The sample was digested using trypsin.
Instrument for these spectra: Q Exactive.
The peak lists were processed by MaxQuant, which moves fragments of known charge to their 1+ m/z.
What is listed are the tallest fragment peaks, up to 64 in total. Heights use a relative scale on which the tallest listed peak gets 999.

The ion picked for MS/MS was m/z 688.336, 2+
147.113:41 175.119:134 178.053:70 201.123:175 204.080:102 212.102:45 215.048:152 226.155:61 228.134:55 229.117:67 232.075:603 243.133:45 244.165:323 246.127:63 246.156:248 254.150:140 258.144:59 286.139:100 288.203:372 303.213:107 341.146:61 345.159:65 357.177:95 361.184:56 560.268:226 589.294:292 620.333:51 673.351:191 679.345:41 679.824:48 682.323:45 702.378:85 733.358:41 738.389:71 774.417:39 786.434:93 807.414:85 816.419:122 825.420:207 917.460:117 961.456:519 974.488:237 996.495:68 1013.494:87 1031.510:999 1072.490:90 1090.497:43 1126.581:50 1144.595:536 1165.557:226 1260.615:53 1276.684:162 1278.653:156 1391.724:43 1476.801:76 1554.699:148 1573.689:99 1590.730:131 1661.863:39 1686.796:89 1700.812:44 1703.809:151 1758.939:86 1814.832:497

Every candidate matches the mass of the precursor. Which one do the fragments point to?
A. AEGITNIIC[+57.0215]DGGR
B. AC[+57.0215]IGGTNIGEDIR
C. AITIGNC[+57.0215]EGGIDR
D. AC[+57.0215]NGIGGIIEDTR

Choice B, AC[+57.0215]IGGTNIGEDIR. The b and y ions that match come to 1 for A, 11 for B, 2 for C and 3 for D.

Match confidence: 0.99
Peaks accounted for:
y1	175.119
a2	204.080
internal-IGG	228.134
b2	232.075
y2	288.203
b3	345.159
y5	589.294
prec-NH3²⁺	679.824
y6	702.378
y7	816.419
y8	917.460
y9	974.488
y10-H2O	1013.494
y10	1031.510
y11-H2O	1126.581
y11	1144.595